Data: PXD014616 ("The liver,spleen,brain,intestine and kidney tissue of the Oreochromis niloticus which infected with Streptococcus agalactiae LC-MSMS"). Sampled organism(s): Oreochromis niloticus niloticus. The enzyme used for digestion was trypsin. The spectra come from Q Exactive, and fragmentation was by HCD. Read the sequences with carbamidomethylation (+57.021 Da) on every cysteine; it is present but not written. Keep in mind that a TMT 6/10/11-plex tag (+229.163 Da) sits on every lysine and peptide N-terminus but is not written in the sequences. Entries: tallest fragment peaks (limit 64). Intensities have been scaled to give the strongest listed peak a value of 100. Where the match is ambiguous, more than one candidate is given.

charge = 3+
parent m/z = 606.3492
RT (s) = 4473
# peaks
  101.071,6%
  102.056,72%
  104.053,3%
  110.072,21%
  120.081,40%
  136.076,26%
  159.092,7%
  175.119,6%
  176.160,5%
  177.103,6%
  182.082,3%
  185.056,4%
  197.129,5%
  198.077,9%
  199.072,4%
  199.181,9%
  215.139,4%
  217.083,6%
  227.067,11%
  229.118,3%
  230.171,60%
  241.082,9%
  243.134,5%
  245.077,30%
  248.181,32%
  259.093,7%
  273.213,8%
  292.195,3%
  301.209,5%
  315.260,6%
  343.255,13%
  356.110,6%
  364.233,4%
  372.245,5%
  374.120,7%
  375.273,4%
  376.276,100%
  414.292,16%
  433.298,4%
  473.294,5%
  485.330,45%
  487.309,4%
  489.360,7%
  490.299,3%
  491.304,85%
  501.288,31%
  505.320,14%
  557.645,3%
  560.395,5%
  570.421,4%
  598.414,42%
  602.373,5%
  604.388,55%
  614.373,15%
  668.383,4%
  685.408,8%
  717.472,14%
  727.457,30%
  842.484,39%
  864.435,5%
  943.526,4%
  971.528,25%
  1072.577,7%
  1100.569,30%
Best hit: LAAIEDEELLDK - 0.99
Precursor mass error: +1.2 ppm; Explained intensity: 70%; Backbone bonds with an ion: 11 of 11; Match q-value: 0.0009; Protein: Smoothelin b (A0A669D995); Protein's organism: Oreochromis niloticus; Order not shown by the fragments: none
Labelled peaks: y1 at 376.276, y2 at 491.304, y3 at 604.388, y4 at 717.472, b1 at 343.255, b2 at 414.292, b3 at 485.330, b4 at 598.414, b5 at 727.457, b6 at 842.484, b7 at 971.528, b8 at 1100.569, y2-H2O at 473.294, y7-H2O at 1072.577, a1 at 315.260, a4 at 570.421, a7 at 943.526, int(IE-CO) at 215.139, int(ED-CO) at 217.083, int(ED-H2O) at 227.067, int(LD) at 229.118, int(EE-H2O) at 241.082, int(IE) at 243.134, int(ED) at 245.077, int(EE) at 259.093, int(EDE-H2O) at 356.110, int(EDE) at 374.120, imm E at 102.056, tag ion at 230.171